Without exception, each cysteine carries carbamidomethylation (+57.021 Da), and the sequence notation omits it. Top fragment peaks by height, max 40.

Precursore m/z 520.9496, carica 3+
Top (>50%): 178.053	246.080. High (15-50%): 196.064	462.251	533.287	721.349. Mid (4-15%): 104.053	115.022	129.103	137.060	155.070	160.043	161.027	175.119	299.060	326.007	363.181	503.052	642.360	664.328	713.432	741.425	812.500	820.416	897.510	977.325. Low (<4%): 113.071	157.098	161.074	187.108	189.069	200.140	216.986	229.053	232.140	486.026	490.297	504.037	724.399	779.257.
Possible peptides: {"SKQQIGVVGMAVMGR": "99%"}
PTMs: none
Chemical formula: C65H117N21O19S2
Theoretical neutral mass: 1559.8276 Da
Intensity explained: 32%
Cleavages seen: 9 of 14
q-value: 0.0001
Protein match: 6-phosphogluconate dehydrogenase, decarboxylating (gnd, P00350)
Position in protein: 2-16
Protein's organism: Escherichia coli
Measured neutral mass: 1559.827 Da
Residues the ladder does not order: S1-G6
Marked peaks:
imm M	104.05
y1+	175.12
y2+	232.14
y3+	363.18
y4+	462.25
y5+	533.29
b6+	642.36
y6+	664.33
a7+	713.43
y7+	721.35
b7-NH3+	724.40
b7+	741.43
y8+	820.42
b9+	897.51

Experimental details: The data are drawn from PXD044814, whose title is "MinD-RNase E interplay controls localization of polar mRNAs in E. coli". This one is from Escherichia coli. Recorded for this sample: strain: chi1488 (minicell-producing); material: minicells (cell poles); extract: anti-GFP pull-down of MS2-GFP-bound RNA, on-bead tryptic digest. Protease used: trypsin. MS/MS acquired on Q Exactive Plus. Processing: isotope clusters collapsed and converted to charge 1; other peaks left as measured.